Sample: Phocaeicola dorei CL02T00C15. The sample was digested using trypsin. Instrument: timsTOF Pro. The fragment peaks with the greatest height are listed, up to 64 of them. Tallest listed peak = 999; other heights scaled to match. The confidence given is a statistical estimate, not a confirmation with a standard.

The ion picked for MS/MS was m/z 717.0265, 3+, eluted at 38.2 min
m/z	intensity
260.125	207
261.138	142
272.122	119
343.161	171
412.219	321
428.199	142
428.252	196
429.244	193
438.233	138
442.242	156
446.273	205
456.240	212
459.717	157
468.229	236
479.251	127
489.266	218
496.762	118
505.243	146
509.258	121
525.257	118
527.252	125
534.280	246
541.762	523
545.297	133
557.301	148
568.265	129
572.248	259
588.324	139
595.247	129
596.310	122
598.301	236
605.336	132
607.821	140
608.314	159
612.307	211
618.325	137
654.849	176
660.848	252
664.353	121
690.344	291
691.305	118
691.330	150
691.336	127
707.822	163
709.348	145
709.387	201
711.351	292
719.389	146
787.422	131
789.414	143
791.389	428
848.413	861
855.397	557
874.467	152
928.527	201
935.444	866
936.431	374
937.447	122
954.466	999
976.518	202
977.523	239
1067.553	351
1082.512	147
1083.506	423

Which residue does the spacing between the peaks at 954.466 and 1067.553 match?
The gap equals 113.087 and corresponds to leucine or isoleucine (L/I), which has a residue mass of 113.084.

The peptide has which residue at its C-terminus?
K, lysine.

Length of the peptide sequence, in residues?
Residues: 20.

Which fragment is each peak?
b9+	954.466
y9+	935.444
y8+	848.413
b8+	855.397
y10++	541.762
y7+	791.389
b10+	1067.553
p-NH3+++	711.351
y6+	690.344
b5+	572.248
b10++	534.280
y9++	468.229
y11++	598.301
y4+	446.273
y4-NH3+	429.244
y9-NH3++	459.717
y10+	1082.512
y15++	789.414
b8++	428.199
b11++	607.821
b3+	272.122

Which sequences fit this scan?
DGVYHPSVVIFSGTEDNGKK
Chance of being right: 99%
Not ruled out: -

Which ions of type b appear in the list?
b3, b5, b8, b9, b10 and b11.